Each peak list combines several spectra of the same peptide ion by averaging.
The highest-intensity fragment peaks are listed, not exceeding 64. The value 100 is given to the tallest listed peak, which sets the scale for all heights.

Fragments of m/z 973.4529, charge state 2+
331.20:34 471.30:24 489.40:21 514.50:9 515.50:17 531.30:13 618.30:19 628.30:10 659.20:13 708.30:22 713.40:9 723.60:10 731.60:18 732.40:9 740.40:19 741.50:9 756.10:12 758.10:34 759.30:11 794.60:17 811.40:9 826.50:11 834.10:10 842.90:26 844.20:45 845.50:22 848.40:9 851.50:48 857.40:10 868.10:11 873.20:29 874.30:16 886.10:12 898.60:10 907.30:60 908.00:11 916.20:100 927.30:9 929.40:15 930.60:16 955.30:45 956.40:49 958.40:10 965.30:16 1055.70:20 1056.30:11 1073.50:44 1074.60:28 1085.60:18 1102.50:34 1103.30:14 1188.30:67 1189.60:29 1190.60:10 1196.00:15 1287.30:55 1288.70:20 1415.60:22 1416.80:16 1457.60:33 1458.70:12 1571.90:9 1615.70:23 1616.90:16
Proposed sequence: DENGDKVDNDLLEGTPSK (confidence 99%)
Theoretical neutral mass: 1944.8912 Da
Intensity explained: 56%
Backbone bonds with an ion: 11 of 17
Protein: Protein pim1 (pim1, P28745)
Taxon: Schizosaccharomyces pombe
Order not fixed by the main ion series: G4-D5, N9-D10, G14-T15, P16-K18
Peak labels:
916.20  y17++
1188.30  y11
1287.30  y12
851.50  y16++
844.20  y8
1073.50  y10
1102.50  b10
331.20  y3
758.10  b7
1457.60  b13
873.20  b8
1074.60  y10 M+1
471.30  y9-H2O++ or y5-H2O
1615.70  b15
1415.60  y13
708.30  y13++
489.40  y5
740.40  b7-H2O
618.30  y6
794.60  y15++
874.30  b8 M+1
1103.30  b10 M+1
531.30  b5
659.20  b6
1458.70  b13 M+1
741.50  b7-H2O M+1

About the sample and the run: The sample material stems from Schizosaccharomyces pombe. Precursors were fragmented using CID. Fragment m/z values are accurate only to about 0.5.